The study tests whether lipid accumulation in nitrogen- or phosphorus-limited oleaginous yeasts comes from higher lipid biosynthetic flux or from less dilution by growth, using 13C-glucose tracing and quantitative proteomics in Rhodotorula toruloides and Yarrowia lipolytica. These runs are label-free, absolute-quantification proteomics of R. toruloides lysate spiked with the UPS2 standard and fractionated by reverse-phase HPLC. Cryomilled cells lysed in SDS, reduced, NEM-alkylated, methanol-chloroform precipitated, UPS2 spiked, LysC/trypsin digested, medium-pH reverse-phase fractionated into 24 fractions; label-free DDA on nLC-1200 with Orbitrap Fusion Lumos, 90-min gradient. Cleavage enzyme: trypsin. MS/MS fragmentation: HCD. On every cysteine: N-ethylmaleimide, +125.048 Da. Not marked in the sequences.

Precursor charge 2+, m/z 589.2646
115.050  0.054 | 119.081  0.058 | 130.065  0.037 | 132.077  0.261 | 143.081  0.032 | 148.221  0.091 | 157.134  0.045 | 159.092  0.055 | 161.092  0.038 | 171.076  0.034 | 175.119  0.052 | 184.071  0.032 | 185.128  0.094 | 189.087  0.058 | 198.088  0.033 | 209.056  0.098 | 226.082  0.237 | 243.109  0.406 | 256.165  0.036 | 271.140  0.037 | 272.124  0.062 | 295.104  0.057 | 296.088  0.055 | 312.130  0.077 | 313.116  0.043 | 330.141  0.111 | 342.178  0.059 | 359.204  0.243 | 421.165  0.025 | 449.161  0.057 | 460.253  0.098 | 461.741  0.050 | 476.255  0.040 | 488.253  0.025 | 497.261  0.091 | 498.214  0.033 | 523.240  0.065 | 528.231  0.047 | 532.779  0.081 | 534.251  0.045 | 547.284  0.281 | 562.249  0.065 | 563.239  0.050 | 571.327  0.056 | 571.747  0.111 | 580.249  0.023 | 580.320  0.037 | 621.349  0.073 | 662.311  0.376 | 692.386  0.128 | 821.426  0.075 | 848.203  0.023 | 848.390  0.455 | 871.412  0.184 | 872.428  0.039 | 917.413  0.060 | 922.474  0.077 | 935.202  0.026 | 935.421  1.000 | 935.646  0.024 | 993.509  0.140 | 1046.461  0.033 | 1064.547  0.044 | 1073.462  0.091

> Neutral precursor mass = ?
A neutral mass of 1176.515 Da follows from (m/z − 1.00728) × 2.

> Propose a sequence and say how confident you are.
NQSWDSTPSR
Probability correct: 99%

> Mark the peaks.
159.092: imm. W | 161.092: internal ST-CO | 171.076: internal ST-H2O | 175.119: y1 | 189.087: internal ST | 226.082: b2-NH3 | 243.109: b2 | 312.130: b3-H2O | 313.116: b3-NH3 | 330.141: b3 | 342.178: y3-NH3 | 359.204: y3 | 460.253: y4 | 498.214: b4-H2O | 523.240: y9-H2O++ | 547.284: y5 | 662.311: y6 | 848.390: y7 | 917.413: y8-H2O | 935.421: y8 | 1046.461: y9-NH3

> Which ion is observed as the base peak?
At m/z 935.421: y8, corresponding to the last 8 residues (SWDSTPSR), charge 1+.

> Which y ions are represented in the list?
y1, y3, y4, y5, y6, y7 and y8.